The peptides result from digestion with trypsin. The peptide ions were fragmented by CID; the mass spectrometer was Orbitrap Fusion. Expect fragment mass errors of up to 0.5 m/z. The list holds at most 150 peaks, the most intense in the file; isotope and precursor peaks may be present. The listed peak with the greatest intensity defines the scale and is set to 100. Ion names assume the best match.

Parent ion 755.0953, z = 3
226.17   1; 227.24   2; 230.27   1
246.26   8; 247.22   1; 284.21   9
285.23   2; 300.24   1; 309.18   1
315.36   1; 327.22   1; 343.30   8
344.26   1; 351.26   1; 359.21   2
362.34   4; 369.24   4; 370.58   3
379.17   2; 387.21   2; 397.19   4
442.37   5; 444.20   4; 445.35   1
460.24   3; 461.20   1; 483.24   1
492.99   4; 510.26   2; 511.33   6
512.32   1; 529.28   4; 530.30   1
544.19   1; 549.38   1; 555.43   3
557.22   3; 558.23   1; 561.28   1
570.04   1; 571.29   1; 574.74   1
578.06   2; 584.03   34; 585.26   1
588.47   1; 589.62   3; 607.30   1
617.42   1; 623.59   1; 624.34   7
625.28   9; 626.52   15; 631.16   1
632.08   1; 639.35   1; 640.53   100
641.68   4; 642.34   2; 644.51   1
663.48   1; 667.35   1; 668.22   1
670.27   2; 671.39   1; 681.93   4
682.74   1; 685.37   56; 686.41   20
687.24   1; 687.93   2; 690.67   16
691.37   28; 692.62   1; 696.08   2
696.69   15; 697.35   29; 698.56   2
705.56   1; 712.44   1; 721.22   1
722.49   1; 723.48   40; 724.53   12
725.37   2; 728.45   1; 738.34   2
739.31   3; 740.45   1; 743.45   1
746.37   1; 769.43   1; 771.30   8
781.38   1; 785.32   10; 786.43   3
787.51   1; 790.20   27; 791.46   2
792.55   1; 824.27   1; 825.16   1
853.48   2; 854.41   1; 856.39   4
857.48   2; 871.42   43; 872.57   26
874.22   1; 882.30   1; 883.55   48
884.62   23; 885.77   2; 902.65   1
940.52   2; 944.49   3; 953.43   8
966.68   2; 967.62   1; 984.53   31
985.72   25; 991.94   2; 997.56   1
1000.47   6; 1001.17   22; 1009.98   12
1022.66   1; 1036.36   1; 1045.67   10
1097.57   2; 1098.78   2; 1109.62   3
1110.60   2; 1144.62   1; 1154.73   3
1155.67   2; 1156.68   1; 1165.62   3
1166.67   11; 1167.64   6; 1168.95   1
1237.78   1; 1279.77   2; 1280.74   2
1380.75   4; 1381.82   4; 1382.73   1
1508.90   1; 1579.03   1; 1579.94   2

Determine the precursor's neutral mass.
2262.264 Da, obtained as 3 × (m/z − 1.00728).

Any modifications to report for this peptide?
Reportable modification: yes; a TMT 6/10/11-plex tag on the N-terminus and carbamidomethylation on C6.

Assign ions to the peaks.
| m/z | ion |
|---|---|
| 640.53 | b10++ |
| 685.37 | y6 |
| 883.55 | b6 |
| 871.42 | y8 |
| 723.48 | b5 |
| 584.03 | b9++ |
| 984.53 | y9 |
| 697.35 | b11++ |
| 691.37 | y13++ |
| 790.20 | b13++ |
| 872.57 | y8 13C |
| 884.62 | b6 13C |
| 686.41 | y6 13C |
| 724.53 | b5 13C |
| 1009.98 | b17++ |
| 1166.67 | b9 |
| 343.30 | b1 or y6++ |
| 246.26 | y2 |
| 624.34 | b4 |
| 511.33 | b3 |
| 1167.64 | b9 13C |
| 492.99 | y9++ |
| 1380.75 | y13 |
| 1381.82 | y13 13C |
| 681.93 | y13-H2O++ |
| 739.31 | y7-NH3 |
| 460.24 | y4 |
| 1109.62 | b8 |
| 1154.73 | y11 |
| 738.34 | y7-H2O |
| 359.21 | y3 |
| 1155.67 | y11 13C |
| 687.93 | b11-H2O++ |
| 512.32 | b3 13C |
| 461.20 | y4 13C |
| 740.45 | y7-NH3 13C |

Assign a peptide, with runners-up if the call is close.
(tmt)-LPALVC(cam)PEGILDAPQTIAR
Conf.: very strong